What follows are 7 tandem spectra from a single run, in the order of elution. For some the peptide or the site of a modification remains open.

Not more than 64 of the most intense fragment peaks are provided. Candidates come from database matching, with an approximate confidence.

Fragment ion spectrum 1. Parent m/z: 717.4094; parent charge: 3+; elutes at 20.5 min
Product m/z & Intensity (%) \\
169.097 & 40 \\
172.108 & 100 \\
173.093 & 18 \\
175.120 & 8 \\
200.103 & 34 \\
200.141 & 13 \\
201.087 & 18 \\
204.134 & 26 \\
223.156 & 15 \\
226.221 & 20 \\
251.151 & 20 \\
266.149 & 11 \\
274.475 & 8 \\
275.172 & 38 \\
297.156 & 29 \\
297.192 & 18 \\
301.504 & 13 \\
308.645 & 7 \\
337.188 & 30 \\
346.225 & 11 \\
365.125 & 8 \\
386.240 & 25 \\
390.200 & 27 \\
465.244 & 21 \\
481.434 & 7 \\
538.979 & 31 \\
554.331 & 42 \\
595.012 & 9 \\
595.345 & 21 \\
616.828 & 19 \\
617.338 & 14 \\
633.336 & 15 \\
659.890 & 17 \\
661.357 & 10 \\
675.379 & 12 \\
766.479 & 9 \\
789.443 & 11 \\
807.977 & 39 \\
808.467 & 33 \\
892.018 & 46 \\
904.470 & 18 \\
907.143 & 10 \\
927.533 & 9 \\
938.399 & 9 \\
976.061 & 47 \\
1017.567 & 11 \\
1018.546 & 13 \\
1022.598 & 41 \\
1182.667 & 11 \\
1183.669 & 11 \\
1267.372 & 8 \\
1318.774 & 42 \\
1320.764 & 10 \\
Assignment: [+57.0215]-AAPAPAPAQPAKPAATKPAPAAK (confidence 0.35)
Peak identities: 169.097 = internal AP, 172.108 = a2, 173.093 = internal AT, 200.103 = b2, 200.141 = y2-18, 266.149 = internal PAP, 297.156 = b3, 297.192 = internal PAK, 337.188 = internal APAP, 386.240 = y4, 465.244 = b5, 554.331 = y6, 633.336 = b7, 659.890 = y14^2+, 807.977 = y17^2+, 892.018 = y19^2+, 927.533 = y20^2+, 976.061 = y21^2+, 1022.598 = y11, 1318.774 = y14

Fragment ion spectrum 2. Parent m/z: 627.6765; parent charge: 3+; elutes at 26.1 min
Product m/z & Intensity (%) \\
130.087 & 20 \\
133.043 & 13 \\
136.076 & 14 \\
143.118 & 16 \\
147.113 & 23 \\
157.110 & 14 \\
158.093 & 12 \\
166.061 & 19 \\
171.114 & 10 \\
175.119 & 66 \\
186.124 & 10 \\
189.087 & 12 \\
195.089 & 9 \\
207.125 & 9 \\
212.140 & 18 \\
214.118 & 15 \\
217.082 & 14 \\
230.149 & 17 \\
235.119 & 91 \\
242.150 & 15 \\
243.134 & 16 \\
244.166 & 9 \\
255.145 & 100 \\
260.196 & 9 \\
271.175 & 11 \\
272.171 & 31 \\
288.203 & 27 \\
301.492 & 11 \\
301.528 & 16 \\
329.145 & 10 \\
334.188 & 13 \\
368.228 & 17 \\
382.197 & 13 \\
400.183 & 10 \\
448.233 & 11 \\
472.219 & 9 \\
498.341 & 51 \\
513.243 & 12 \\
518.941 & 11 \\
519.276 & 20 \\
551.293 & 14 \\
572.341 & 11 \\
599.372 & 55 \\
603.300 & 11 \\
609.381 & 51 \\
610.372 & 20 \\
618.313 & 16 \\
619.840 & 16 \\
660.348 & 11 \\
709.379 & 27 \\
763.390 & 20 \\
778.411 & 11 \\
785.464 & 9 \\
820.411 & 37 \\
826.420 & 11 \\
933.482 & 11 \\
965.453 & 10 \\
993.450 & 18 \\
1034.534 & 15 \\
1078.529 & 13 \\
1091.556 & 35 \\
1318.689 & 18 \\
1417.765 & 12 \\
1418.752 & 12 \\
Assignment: TKPHVNIGTIGHIDH[+57.0215]GK (confidence 0.60); TKPHVNIGTIGHID[+57.0215]HGK (confidence 0.15)
Localization is not certain.
Peak identities (best match): 130.087 = y1-17, 147.113 = y1, 186.124 = y2-18, 212.140 = b2-18, 230.149 = b2, 334.188 = internal PHV, 382.197 = y6^2+, 448.233 = internal PHVN, 513.243 = y4, 518.941 = y14^3+, 519.276 = y14^3+ 13C, 551.293 = y15^3+, 619.840 = b12-17^2+, 660.348 = b6-17, 709.379 = y13^2+, 763.390 = y6, 820.411 = y7, 933.482 = y8, 1034.534 = y9, 1091.556 = y10, 1318.689 = y12, 1417.765 = y13

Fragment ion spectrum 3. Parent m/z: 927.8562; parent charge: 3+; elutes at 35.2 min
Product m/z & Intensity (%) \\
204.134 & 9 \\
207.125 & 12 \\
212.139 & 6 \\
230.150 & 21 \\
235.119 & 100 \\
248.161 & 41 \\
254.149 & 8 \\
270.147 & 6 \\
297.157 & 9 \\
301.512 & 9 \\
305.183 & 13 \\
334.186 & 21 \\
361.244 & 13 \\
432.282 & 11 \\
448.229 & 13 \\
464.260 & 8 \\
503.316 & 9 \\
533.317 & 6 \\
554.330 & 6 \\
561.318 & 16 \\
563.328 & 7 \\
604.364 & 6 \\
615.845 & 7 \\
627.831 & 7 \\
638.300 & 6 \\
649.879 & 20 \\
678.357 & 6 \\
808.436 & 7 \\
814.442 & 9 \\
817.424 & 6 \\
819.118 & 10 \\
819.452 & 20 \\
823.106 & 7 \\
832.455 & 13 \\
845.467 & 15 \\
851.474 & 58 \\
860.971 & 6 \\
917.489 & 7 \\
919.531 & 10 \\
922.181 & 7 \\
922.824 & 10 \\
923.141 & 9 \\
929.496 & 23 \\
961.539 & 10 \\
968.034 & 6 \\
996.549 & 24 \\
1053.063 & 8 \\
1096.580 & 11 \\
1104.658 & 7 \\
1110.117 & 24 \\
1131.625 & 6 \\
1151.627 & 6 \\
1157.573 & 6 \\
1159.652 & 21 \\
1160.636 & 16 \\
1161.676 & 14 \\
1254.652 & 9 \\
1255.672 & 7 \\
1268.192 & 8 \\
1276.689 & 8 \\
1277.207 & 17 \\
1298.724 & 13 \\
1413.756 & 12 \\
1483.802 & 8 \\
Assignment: TKPHVNIGTIGHIDHGK[+57.0215]TTLTAAITK (confidence 0.85); TKPHVNIGTIGHIDH[+57.0215]GKTTLTAAITK (confidence 0.05)
Localization is not certain.
Elemental formula: C122H205N37O37 | Cleavages seen: 19 of 25 | Organism: Streptomyces peucetius
Peak identities (best match): 212.139 = b2-18, 230.150 = b2, 248.161 = y2, 334.186 = internal PHV, 361.244 = y3, 432.282 = y4, 448.229 = internal PHVN, 464.260 = b4, 503.316 = y5, 563.328 = b5, 604.364 = y6, 649.879 = y12^2+, 819.118 = y23^3+, 819.452 = y23^3+ 13C, 832.455 = y15^2+, 860.971 = y16^2+, 919.531 = y9, 922.181 = p-17^3+, 968.034 = y18^2+, 996.549 = y19^2+, 1104.658 = y10, 1110.117 = y21^2+, 1131.625 = b21-17^2+, 1159.652 = y22^2+, 1161.676 = y11, 1255.672 = b12, 1268.192 = y24-17^2+, 1276.689 = y24^2+, 1298.724 = y12, 1413.756 = y13, 1483.802 = b14

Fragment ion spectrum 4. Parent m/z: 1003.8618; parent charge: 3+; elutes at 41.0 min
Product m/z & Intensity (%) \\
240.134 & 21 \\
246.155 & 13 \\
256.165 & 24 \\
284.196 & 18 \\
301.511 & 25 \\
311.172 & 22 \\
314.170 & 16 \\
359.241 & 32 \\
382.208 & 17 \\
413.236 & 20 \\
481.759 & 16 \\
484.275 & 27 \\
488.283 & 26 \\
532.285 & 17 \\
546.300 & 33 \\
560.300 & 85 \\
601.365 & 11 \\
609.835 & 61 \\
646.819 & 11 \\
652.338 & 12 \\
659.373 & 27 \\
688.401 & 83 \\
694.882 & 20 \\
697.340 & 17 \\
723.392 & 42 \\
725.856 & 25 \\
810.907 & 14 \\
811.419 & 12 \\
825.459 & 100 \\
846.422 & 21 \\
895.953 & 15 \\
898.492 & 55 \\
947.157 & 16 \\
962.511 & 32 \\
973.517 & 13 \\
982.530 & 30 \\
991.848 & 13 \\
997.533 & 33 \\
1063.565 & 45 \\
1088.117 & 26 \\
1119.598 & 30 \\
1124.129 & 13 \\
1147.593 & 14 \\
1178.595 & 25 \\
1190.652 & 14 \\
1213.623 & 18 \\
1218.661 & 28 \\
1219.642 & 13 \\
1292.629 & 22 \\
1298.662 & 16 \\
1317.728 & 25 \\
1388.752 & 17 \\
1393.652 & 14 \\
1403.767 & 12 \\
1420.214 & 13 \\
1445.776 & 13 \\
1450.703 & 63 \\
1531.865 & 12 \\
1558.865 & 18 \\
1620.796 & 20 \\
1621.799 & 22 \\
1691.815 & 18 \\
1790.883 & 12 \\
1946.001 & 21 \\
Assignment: AVLEAVGDRAHVVAGIGTNDTHHSIELAR via the M+1 peak (confidence 0.99)
Elemental formula: C128H210N42O42 | Cleavages seen: 22 of 28
Peak identities: 246.155 = y2, 284.196 = b3, 314.170 = internal LEA, 359.241 = y3, 413.236 = b4, 481.759 = y8^2+, 484.275 = b5, 488.283 = y4, 532.285 = y9^2+, 560.300 = b11^2+, 601.365 = y5, 609.835 = b12^2+, 646.819 = y11^2+, 659.373 = b13^2+, 688.401 = y6, 694.882 = b14^2+, 697.340 = y12^2+, 723.392 = b15^2+, 725.856 = y13^2+, 810.907 = y15^2+, 825.459 = y7, 846.422 = y16^2+, 895.953 = y17^2+, 962.511 = y8, 973.517 = b20^2+, 982.530 = b10, 997.533 = p-18^3+, 1063.565 = y9, 1119.598 = b11, 1178.595 = y10, 1213.623 = y23^2+, 1218.661 = b12, 1292.629 = y11, 1298.662 = y25^2+, 1317.728 = b13, 1388.752 = b14, 1445.776 = b15, 1450.703 = y13, 1558.865 = b16, 1620.796 = y15, 1621.799 = y15 13C, 1691.815 = y16, 1790.883 = y17, 1946.001 = b20

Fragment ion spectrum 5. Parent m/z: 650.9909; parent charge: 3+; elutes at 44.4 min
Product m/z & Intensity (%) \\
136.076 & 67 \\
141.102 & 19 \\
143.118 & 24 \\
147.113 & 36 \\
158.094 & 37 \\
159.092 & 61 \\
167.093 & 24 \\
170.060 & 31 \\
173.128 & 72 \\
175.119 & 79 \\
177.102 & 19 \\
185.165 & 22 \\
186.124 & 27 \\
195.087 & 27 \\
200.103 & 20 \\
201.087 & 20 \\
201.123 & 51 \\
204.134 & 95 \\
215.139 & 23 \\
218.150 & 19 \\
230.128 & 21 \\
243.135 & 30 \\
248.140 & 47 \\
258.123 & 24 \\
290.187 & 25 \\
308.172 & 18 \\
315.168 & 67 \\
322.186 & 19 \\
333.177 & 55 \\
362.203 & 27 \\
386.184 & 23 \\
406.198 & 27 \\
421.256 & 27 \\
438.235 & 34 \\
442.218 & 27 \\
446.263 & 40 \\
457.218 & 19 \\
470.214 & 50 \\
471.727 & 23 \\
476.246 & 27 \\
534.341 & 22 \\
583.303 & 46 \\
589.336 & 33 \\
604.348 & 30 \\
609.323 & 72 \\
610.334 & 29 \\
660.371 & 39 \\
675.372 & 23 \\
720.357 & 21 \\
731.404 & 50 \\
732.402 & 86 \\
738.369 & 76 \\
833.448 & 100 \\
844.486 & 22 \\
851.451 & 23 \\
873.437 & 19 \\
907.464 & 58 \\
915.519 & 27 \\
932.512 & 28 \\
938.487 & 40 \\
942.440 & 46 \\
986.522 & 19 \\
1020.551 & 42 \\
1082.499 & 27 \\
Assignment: [+57.0215]-AFGHISTGGGASLEYLEGK (confidence 0.45); AFGH[+57.0215]ISTGGGASLEYLEGK (confidence 0.20)
Localization is not certain.
Peak identities (best match): 136.076 = Y immonium, 147.113 = y1, 167.093 = y3^2+, 173.128 = internal IS-28, 186.124 = y2-18, 195.087 = internal GH, 201.123 = internal IS, 204.134 = y2, 215.139 = internal LE-28, 243.135 = internal LE, 248.140 = a2, 258.123 = b2-18, 308.172 = internal GHI, 315.168 = y3-18, 333.177 = y3, 406.198 = internal LEY, 442.218 = a4, 446.263 = y4, 470.214 = b4, 471.727 = b10^2+, 583.303 = b5, 609.323 = y5, 720.357 = y6-18, 738.369 = y6, 833.448 = y7-18, 851.451 = y7, 938.487 = y8, 942.440 = b10, 1082.499 = b12-18

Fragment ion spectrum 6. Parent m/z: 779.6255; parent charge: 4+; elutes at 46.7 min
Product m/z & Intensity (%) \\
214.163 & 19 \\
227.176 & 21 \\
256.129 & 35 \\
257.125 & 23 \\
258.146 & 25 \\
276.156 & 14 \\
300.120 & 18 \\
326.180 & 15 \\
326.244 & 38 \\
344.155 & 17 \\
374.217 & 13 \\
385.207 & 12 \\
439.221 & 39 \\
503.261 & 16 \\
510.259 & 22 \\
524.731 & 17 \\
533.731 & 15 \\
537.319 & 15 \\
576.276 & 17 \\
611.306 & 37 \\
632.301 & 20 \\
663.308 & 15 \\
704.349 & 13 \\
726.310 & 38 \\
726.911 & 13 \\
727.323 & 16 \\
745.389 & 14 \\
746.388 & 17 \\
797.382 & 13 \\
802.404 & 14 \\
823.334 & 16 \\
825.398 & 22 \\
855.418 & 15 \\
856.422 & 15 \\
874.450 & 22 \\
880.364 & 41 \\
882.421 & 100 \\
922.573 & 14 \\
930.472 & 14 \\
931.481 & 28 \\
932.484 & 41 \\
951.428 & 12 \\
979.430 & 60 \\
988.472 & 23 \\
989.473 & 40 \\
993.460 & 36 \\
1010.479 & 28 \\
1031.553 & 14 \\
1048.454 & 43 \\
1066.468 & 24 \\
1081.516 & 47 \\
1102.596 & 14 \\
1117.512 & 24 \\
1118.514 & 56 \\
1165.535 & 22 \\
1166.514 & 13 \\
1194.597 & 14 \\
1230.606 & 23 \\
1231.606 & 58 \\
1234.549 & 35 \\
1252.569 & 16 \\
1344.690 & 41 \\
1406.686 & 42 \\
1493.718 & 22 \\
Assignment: KGFDGASC[+57.0215]GVSVSIGAQSPDIAQGVDTAYEK via the M+1 peak (confidence 0.99)
Elemental formula: C132H208N36O49S | Cleavages seen: 19 of 30
Peak identities: 257.125 = internal GAQ, 258.146 = y2-18, 276.156 = y2, 300.120 = internal SPD, 344.155 = internal GAQS, 439.221 = y3, 510.259 = y4, 524.731 = b11-18^2+, 533.731 = b11^2+, 576.276 = b6, 611.306 = y5, 663.308 = b7, 823.334 = b8, 825.398 = y7, 880.364 = b9, 882.421 = y8, 979.430 = b10, 993.460 = y9-17, 1010.479 = y9, 1048.454 = b11-18, 1066.468 = b11, 1081.516 = y10, 1165.535 = b12, 1194.597 = y11, 1234.549 = b13-18, 1252.569 = b13, 1406.686 = y13, 1493.718 = b16

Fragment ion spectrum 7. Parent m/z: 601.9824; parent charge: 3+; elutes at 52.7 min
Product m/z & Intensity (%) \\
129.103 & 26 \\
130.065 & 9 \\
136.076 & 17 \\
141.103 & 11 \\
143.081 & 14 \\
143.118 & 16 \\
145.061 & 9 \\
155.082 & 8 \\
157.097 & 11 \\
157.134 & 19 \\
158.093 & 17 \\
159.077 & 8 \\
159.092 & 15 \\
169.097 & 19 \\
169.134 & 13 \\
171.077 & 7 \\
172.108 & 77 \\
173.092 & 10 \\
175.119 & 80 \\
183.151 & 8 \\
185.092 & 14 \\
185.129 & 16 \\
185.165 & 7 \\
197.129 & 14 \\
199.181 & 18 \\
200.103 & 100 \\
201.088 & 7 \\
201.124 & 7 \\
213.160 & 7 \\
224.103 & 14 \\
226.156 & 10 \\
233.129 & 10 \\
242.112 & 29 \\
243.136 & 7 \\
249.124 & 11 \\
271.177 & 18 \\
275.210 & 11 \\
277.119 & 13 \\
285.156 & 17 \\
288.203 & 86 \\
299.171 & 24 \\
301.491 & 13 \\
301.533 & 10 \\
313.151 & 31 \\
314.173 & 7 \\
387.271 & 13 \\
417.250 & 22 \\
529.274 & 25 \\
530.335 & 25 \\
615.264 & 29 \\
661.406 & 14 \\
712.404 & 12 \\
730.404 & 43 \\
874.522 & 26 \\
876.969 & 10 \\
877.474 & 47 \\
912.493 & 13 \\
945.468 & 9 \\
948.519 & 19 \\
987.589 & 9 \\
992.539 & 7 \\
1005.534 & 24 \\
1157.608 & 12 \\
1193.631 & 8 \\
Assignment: [+57.0215]-AAVPSGASTGAFEALELR (confidence 0.50); [+57.0215]-AAVPSGASTGAFEAIELR (confidence 0.20)
I/L variants: identical fragment masses.
Peak identities (best match): 145.061 = internal SG, 157.097 = internal PS-28, 157.134 = internal AL-28, 158.093 = y1-17, 159.077 = internal AS, 169.134 = internal VP-28, 172.108 = a2, 173.092 = internal EA-28, 175.119 = y1, 185.092 = internal PS, 185.129 = internal AL, 197.129 = internal VP, 200.103 = b2, 201.088 = internal EA, 224.103 = internal PSG-18, 242.112 = internal PSG, 243.136 = internal LE, 249.124 = internal FE-28, 271.177 = a3, 277.119 = internal FE, 288.203 = y2, 299.171 = b3, 313.151 = internal PSGA, 314.173 = internal EAL, 417.250 = y3, 530.335 = y4, 712.404 = y6-18, 730.404 = y6, 877.474 = y7, 948.519 = y8, 1005.534 = y9, 1193.631 = y11

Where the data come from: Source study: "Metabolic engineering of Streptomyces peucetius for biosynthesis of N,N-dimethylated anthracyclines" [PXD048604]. Sample from Streptomyces peucetius subsp. caesius. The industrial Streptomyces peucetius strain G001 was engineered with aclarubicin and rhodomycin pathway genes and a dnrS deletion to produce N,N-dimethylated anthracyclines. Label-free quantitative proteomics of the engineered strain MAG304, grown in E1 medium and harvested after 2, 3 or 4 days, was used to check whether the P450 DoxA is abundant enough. Proteolytic enzyme: trypsin. Spectra were acquired by HCD fragmentation; the instrument was Q Exactive HF.